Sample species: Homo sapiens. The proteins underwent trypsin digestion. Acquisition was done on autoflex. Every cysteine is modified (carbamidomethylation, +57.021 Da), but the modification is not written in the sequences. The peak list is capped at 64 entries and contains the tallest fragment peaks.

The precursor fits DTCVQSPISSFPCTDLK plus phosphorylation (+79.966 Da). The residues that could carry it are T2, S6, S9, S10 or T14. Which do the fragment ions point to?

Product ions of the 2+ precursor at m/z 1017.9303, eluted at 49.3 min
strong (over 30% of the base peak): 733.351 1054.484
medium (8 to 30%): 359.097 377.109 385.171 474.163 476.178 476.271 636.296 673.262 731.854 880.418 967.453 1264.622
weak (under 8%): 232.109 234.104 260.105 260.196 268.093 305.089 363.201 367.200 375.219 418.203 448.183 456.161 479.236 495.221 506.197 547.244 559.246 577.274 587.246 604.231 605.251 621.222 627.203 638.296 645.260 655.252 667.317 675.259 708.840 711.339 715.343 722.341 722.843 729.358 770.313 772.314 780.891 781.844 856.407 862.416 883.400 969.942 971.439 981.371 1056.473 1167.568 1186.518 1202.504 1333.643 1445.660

y9 at 1054.484, y10 at 1167.568 and y11 at 1264.622 will fit S6 but will not fit S9. S6 fits b3 at 377.109, b4 at 476.178 and b5 at 604.231; the alternative, T2, fails to. Modification at S6 explains y8 at 967.453, y9 at 1054.484 and y11 at 1264.622; modification at S10 does not. S6 is the site: DTCVQS[+79.9663]PISSFPCTDLK.

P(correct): 0.99
Ions assigned: internal CV-28 232.109, internal CV 260.105, y2 260.196, b3-18 359.097, y3 375.219, b3 377.109, a4 448.183, internal PCTD 474.163, b4 476.178, y4 476.271, internal QS[+79.9663]PI 506.197, internal PCTDL 587.246, b5 604.231, y5 636.296, y12-98^2 667.317, b6-98 673.262, y6-18 715.343, y6 733.351, b7-98 770.313, y14-98^2 780.891, y7-18 862.416, y7 880.418, b8-98 883.400, y8 967.453, b8 981.371, y9 1054.484, y10 1167.568, y11 1264.622, y12-98 1333.643